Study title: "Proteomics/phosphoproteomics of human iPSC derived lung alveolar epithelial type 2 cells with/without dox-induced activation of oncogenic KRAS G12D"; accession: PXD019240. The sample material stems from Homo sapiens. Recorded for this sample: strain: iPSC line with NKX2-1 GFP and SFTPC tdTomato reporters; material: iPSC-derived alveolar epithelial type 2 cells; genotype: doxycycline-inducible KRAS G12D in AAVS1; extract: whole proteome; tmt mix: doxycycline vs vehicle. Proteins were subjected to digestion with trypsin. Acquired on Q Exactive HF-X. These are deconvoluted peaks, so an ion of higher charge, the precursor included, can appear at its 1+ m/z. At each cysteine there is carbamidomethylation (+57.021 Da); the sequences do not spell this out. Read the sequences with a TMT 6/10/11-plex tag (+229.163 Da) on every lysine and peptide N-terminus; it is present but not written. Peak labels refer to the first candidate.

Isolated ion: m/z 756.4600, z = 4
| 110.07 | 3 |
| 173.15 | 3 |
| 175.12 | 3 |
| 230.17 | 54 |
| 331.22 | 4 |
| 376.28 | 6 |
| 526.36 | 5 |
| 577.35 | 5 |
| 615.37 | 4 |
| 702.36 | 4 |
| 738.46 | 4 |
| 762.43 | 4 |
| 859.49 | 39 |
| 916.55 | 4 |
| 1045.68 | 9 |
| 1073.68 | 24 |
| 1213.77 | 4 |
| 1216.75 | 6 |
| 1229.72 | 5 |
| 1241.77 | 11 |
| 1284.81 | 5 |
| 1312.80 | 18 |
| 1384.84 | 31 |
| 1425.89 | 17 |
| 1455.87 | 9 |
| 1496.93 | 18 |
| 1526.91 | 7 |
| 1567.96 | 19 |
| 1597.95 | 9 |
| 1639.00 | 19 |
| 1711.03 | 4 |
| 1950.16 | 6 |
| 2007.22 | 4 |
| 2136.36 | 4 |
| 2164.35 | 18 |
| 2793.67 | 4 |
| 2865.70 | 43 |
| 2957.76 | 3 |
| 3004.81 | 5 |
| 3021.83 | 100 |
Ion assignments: 376.28 is y1 +K; 577.35 is y4 +GGS; 762.43 is y7 +GGA; 859.49 is y8 +P; 1216.75 is y9 +K; 1384.84 is y11 +PA; 1455.87 is y12 +A; 1526.91 is y13 +A; 1597.95 is y14 +A; 1711.03 is y15 +L; 1950.16 is y18 +PAA; 331.22 is b1 +T; 615.37 is b4 +NGL; 1073.68 is b6 +TK; 1241.77 is b8 +PA; 1312.80 is b9 +A; 1425.89 is b10 +L; 1496.93 is b11 +A; 1567.96 is b12 +A; 1639.00 is b13 +A; 2164.35 is b16 +PAK; 1045.68 is a6; 1213.77 is a8; 1284.81 is a9; 2136.36 is a16; 526.36 is internal KPA; 230.17 is intact tag
Likeliest peptide: TNGLTKPAALAAAPAKPGGAGGSK
Confidence: near certain
Mods: only the fixed ones
Molecular formula: C123[13C]16H236N32[15N]4O37
Mass error: -0.0 ppm
Cleavages seen: 14 of 23
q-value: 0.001
Source protein: Cullin-4A (CUL4A, Q13619)
Protein's organism: Homo sapiens
Order taken from the database: N2-L4, T5-K6, P7-A8, P14-A15, G18-A20, G21-S23